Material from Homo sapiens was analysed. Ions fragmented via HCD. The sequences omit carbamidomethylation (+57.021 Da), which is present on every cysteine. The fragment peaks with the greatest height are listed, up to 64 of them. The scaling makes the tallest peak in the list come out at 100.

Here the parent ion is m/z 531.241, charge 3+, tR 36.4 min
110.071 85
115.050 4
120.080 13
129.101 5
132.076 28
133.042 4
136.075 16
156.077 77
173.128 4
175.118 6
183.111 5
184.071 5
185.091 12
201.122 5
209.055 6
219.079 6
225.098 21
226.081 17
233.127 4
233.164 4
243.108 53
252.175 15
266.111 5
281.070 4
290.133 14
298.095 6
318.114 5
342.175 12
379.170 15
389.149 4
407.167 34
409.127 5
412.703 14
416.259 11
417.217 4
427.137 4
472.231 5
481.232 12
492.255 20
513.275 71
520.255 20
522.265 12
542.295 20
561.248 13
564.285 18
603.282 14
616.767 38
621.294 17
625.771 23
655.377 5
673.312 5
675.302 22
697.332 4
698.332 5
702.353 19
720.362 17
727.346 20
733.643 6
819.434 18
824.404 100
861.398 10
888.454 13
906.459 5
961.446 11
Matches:
- NQVECHPYFNQR, 99%
Molecular formula: C68H98N22O21S
Observed mass: 1590.701 Da
Fragment annotation: {"110.071": "Imm-H", "120.080": "Imm-F", "133.042": "Imm-C(cam)", "136.075": "Imm-Y", "175.118": "y1", "225.098": "b2-H2O", "226.081": "b2-NH3", "243.108": "b2", "298.095": "internal CH", "342.175": "b3", "389.149": "internal VEC", "409.127": "internal ECH-H2O", "412.703": "y6 2+", "417.217": "y3", "427.137": "internal ECH", "481.232": "y7 2+", "561.248": "y8 2+", "564.285": "y4", "616.767": "y9-H2O 2+", "625.771": "y9 2+", "675.302": "y10 2+", "727.346": "y5", "824.404": "y6"}